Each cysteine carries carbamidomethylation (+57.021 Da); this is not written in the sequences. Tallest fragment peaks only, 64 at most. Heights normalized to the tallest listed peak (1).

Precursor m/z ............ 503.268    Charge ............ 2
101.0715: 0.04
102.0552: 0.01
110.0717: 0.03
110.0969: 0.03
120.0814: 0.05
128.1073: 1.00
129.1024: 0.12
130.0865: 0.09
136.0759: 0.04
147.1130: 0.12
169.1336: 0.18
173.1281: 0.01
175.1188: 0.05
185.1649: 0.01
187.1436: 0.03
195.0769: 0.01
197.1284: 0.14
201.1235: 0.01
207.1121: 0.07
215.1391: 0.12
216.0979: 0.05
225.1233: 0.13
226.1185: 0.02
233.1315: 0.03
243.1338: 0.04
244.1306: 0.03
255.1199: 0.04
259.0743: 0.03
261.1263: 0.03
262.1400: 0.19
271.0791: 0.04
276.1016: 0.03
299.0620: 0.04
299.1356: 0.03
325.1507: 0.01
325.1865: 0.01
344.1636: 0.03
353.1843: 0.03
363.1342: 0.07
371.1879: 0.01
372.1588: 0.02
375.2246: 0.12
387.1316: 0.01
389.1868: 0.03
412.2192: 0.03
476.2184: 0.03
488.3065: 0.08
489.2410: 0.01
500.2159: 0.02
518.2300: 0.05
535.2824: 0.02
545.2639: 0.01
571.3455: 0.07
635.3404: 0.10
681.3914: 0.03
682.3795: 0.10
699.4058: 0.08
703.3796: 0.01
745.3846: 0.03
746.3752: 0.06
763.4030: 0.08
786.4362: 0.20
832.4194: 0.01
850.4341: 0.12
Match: [+42.0106]-LSQM[+15.9949]ILDK
Confidence in the match: probable, 85%
Mods: acetylation on the N-terminus and oxidation on M4; Elemental formula: C43H76N10O15S; Calculated monoisotopic mass: 1004.5212 Da; Share of listed intensity explained: 73%; Cleavages seen: 7 of 7; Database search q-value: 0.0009; From protein: 26S proteasome non-ATPase regulatory subunit 11 (PSMD11, O00231); Taxon: Homo sapiens
Peak labels: a1 (128.1073), y7-CH4SO (786.4362), y2 (262.1400), b2-H2O (225.1233), y3 (375.2246), y7 (850.4341), a2 (215.1391), y1 (147.1130), y1-H2O (129.1024), y5 (635.3404), y1-NH3 (130.0865), y6-CH4SO (699.4058), y4 (488.3065), y6 (763.4030), y5-CH4SO (571.3455), internal-SQM[+15.9949] (363.1342), y6-NH3 (746.3752), internal-SQ (216.0979), b4 (518.2300), b2 (243.1338), Q immonium (101.0715), internal-SQM[+15.9949]I (476.2184), internal-QM[+15.9949] (276.1016), y6-H2O (745.3846), internal-QM[+15.9949]I (389.1868), y2-H2O (244.1306), internal-M[+15.9949]I (261.1263), internal-M[+15.9949]I-CO (233.1315), b3-H2O (353.1843), b4-H2O (500.2159), y7-H2O (832.4194), internal-M[+15.9949]ILD (489.2410)

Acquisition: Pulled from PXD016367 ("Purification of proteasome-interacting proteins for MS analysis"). Sampled organism(s): Homo sapiens. Sample conditions: strain: HCT116; material: cells; genotype: PSMD6-EGFP-3xFLAG knock-in (homozygous); treatment: formaldehyde cross-linking 0.2%; extract: anti-FLAG pull-down, FLAG peptide elution. Digestion enzyme: trypsin. Fragmentation by HCD; spectra measured on Q Exactive.